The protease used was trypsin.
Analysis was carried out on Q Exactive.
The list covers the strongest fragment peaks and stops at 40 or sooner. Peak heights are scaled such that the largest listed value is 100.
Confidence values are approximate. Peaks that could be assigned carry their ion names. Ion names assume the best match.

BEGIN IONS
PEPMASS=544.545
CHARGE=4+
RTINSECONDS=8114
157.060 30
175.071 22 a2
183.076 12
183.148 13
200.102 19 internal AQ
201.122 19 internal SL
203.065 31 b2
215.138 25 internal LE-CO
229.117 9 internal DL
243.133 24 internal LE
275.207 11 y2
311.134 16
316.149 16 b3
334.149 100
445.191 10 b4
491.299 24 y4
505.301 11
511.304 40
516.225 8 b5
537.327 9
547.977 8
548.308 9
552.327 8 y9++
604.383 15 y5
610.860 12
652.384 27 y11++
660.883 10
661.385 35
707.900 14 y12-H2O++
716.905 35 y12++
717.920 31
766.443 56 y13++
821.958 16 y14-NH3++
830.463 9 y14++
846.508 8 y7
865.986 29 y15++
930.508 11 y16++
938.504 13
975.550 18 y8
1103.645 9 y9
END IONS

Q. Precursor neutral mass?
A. 2174.151 Da. Working: subtract the proton mass 1.00728 from the m/z, then multiply by 4.

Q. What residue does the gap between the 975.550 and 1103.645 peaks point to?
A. Observed 128.095, residue mass 128.095, matched to lysine (K).

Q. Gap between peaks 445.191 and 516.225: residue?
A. The match is alanine (A): gap 71.034, residue mass 71.037.

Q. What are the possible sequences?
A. SDLEAQVESLKEELLCLKK
Probability correct: 0.99